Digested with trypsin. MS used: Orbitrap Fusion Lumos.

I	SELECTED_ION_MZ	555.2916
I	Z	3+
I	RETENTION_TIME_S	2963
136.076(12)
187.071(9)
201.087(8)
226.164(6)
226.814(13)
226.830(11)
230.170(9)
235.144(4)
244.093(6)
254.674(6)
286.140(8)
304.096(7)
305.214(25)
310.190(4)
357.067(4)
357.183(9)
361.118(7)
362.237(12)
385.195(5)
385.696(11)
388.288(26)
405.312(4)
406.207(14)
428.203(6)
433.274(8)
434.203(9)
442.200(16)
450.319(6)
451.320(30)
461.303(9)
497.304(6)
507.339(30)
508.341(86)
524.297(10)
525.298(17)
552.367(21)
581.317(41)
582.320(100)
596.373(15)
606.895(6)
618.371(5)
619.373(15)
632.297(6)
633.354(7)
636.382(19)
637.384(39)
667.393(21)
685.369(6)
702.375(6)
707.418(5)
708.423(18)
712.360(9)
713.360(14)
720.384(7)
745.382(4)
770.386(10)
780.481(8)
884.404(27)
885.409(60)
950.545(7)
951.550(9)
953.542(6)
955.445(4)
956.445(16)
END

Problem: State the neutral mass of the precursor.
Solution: It comes to 1662.853 Da, via (m/z − 1.00728) × 3.

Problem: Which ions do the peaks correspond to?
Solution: 451.32 -> y1 | 226.16 -> y1^2 | 508.34 -> y2 | 254.67 -> y2^2 | 637.38 -> y3 | 708.42 -> y4 | 362.24 -> b1 | 525.30 -> b2 | 582.32 -> b3 | 713.36 -> b4 | 770.39 -> b5 | 885.41 -> b6 | 956.45 -> b7 | 619.37 -> y3-H2O | 310.19 -> y3-H2O^2 | 497.30 -> a2 | 685.37 -> a4 | 187.07 -> internal DA | 201.09 -> internal AE | 244.09 -> internal GDA | 304.10 -> internal MGD | 361.12 -> internal GMGD | 136.08 -> imm(Y) | 305.21 -> whole tag

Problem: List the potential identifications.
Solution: {"(+304.21)-GYGMGDAAEGK(+304.21)": 0.99}

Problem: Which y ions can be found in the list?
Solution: y1, y2, y3 and y4.

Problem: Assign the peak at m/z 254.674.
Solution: m/z 254.674, ion y2^2, the last 2 residues (GK), charge 2+.